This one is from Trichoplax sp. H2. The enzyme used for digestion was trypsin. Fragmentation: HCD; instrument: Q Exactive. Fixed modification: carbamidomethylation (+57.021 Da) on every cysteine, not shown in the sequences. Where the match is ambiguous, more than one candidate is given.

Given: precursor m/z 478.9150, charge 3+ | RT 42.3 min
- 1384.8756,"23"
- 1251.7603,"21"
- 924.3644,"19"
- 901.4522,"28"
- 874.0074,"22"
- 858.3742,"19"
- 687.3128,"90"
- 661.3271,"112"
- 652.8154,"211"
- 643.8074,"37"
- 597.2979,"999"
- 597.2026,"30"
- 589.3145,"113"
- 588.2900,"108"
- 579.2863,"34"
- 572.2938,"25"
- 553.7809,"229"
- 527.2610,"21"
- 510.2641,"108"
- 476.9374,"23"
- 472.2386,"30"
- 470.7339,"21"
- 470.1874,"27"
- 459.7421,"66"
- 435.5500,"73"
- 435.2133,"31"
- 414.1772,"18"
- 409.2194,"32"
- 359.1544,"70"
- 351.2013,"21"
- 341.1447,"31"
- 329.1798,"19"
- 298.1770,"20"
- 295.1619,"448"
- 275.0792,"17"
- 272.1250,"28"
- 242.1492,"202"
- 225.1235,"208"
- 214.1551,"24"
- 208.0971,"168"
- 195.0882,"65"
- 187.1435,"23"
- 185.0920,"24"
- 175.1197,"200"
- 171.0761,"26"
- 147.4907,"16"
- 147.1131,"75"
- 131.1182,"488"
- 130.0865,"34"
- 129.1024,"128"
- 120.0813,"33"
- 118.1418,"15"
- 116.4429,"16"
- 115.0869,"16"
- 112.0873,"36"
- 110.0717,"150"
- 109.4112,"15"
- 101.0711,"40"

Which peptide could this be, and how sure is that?
LQSSTTIDSNGRR
Posterior probability: 0.99

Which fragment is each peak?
[(101.0711, "immonium Q"), (112.0873, "immonium R-NH3"), (175.1197, "y1"), (214.1551, "a2"), (225.1235, "b2-NH3"), (242.1492, "b2"), (295.1619, "y5^2"), (329.1798, "b3"), (409.2194, "y7^2"), (459.7421, "y8^2"), (510.2641, "y9^2"), (553.7809, "y10^2"), (572.2938, "y5-NH3"), (588.2900, "y11-H2O^2"), (589.3145, "y5"), (597.2979, "y11^2"), (652.8154, "y12-NH3^2"), (661.3271, "y12^2"), (687.3128, "y6-NH3"), (901.4522, "y8-NH3")]

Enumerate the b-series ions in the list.
b2 and b3.

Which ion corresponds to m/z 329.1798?
The peak at m/z 329.1798 is assigned to b3, which represents the first 3 residues (LQS), charge 1+.

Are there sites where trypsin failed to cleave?
1, located after R12.